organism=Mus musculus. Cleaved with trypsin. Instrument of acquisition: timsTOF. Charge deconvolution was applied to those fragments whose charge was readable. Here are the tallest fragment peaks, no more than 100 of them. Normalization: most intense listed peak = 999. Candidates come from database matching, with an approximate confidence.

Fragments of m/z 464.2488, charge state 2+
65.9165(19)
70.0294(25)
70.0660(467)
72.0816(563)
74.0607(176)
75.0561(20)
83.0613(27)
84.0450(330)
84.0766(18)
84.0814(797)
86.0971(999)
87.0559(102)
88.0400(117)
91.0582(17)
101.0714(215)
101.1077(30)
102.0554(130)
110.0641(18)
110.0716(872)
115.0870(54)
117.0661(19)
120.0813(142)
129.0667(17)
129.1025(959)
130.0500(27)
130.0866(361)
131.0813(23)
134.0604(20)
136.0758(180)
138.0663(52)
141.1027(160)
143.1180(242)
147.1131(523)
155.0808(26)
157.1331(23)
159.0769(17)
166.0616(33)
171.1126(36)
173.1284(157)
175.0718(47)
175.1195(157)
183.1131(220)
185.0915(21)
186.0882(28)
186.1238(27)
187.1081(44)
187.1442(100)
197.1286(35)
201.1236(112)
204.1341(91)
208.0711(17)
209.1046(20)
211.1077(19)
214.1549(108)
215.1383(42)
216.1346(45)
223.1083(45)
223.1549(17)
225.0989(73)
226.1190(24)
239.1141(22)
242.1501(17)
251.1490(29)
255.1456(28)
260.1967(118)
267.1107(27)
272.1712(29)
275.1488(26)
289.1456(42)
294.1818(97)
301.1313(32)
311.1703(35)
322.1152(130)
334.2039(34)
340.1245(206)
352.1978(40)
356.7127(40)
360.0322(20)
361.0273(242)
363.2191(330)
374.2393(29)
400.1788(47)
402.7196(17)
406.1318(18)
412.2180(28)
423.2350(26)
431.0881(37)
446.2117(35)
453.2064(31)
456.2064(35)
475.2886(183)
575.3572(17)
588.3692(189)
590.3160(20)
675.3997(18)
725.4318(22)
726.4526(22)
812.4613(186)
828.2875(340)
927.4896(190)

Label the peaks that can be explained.
86.0971 imm L/I | 129.1025 y1-H2O | 110.0716 imm H | 84.0814 imm K-NH3 | 147.1131 y1 | 130.0866 y1-NH3 | 363.2191 y6++ | 340.1245 b3 | 927.4896 parent | 588.3692 y5 | 812.4613 y7 | 475.2886 y4 | 74.0607 imm T | 322.1152 b3-H2O | 260.1967 y2 | 88.0400 a1 | 87.0559 imm N | 175.0718 a2 | 352.1978 HIT internal | 453.2064 b4 | 101.1077 imm K | 374.2393 y3 | 725.4318 y6

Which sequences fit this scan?
DSHITNLK, 99%

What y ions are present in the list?
y1, y2, y3, y4, y5, y6 and y7.